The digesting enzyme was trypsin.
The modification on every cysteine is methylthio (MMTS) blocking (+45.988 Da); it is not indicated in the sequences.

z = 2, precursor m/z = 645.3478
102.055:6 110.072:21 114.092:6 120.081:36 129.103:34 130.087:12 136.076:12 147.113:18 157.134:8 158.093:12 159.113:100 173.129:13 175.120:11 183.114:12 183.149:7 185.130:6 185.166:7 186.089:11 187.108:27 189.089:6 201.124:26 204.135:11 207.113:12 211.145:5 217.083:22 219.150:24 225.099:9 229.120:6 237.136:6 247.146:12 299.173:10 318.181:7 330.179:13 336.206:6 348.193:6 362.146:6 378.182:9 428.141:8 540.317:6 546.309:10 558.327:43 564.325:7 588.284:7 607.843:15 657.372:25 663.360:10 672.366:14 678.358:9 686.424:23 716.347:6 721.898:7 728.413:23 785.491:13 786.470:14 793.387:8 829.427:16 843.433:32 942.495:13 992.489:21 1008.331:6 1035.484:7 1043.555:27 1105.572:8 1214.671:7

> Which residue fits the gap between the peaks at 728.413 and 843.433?
Subtraction gives 115.020, which matches the residue mass of aspartate (D) (115.027).

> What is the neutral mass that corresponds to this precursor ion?
1288.681 Da; that is (m/z − 1.00728) times 2.

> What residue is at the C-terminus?
Arginine, i.e. R.

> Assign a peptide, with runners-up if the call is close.
FVTVDAPSLGQR (firm, 99%)

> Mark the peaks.
120.081,imm F
843.433,y8
1043.555,y10
657.372,y6
219.150,a2
728.413,y7
330.179,b3-H2O
942.495,y9
247.146,b2
158.093,y1-NH3
175.120,y1
299.173,int. LGQ
348.193,b3

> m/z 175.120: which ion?
At m/z 175.120 the ion is y1, which denotes the last residue (R), charge 1+.

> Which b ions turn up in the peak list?
b2 and b3.